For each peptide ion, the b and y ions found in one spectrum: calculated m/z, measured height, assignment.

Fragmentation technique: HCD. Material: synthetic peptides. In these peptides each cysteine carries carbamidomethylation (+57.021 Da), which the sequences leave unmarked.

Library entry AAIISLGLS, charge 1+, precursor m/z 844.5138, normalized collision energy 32
143.081	5	b2
219.134	9	y2
256.166	100	b3
276.155	7	y3
369.250	20	b4
389.239	7	y4
456.282	54	b5
476.271	12	y5
569.366	7	b6
589.356	22	y6
626.387	19	b7
702.440	2	y7
739.471	3	b8

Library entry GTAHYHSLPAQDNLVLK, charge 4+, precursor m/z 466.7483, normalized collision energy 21
147.113	28	y1
159.076	2	b2
236.678	4	y4++
260.197	36	y2
293.700	3	y5++
322.159	8	b9+++
345.838	3	b10+++
351.213	3	y6++
359.265	53	y3
377.667	3	b7++
388.525	6	b11+++
415.243	3	y7++
426.867	5	b12+++
434.209	71	b8++
464.881	3	b13+++
472.349	31	y4
482.735	33	b9++
499.287	1	y9++
502.576	5	b14+++
518.254	100	b10++
530.236	1	b5
582.283	26	b11++
586.392	20	y5
639.797	29	b12++
667.295	2	b6
696.818	44	b13++
701.419	50	y6
753.360	15	b14++
802.894	5	b15++
829.478	4	y7
867.411	23	b8
1035.501	2	b10

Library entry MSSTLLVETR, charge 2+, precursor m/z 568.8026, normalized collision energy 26
175.119	3	y1
219.080	29	b2
276.167	16	y2
306.112	3	b3
365.727	2	y6++
405.209	28	y3
407.159	4	b4
416.250	2	y7++
504.278	61	y4
520.244	9	b5
617.362	100	y5
633.328	3	b6
730.446	42	y6
831.493	29	y7
918.525	66	y8
1005.557	50	y9

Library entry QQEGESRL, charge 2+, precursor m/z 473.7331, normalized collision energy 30
132.102	6	y1
257.124	7	b2
288.203	9	y2
375.235	67	y3
408.186	48	b7++
504.278	19	y4
561.299	90	y5
690.342	100	y6
818.400	9	y7

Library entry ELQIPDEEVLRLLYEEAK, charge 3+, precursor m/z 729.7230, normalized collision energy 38
147.113	55	y1
218.150	85	y2
243.134	18	b2
347.193	21	y3
371.193	60	b3
476.235	19	y4
484.277	4	b4
567.830	3	y9++
617.364	7	y10++
639.298	23	y5
681.885	5	y11++
746.406	29	y12++
752.383	7	y6
803.920	16	y13++
852.446	100	y14++
865.467	5	y7
908.988	8	y15++
1021.568	10	y8
1134.652	14	y9
1233.720	10	y10
1362.763	5	y11
1491.805	8	y12
1606.832	11	y13
1703.885	11	y14

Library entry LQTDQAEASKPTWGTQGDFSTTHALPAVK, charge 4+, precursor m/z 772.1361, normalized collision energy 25
147.113	3	y1
242.150	39	b2
343.198	5	b3
414.271	8	y4
586.327	5	y11++
657.320	3	b6
672.006	13	y19+++
672.351	13	y13++
736.381	3	y14++
743.715	3	y21+++
767.394	11	y22+++
786.904	3	y15++
810.408	18	y23+++
815.415	8	y16++
834.087	16	y24+++
876.773	11	y25+++
908.455	3	y17++
915.116	16	y26+++
948.798	100	y27+++
991.484	5	y28+++
1007.505	16	y19++

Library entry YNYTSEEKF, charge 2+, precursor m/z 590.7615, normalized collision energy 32
166.086	27	y1
278.114	100	b2
294.181	69	y2
423.224	25	y3
441.177	13	b3
552.266	11	y4
639.298	68	y5
740.346	45	y6
903.409	55	y7
1017.452	20	y8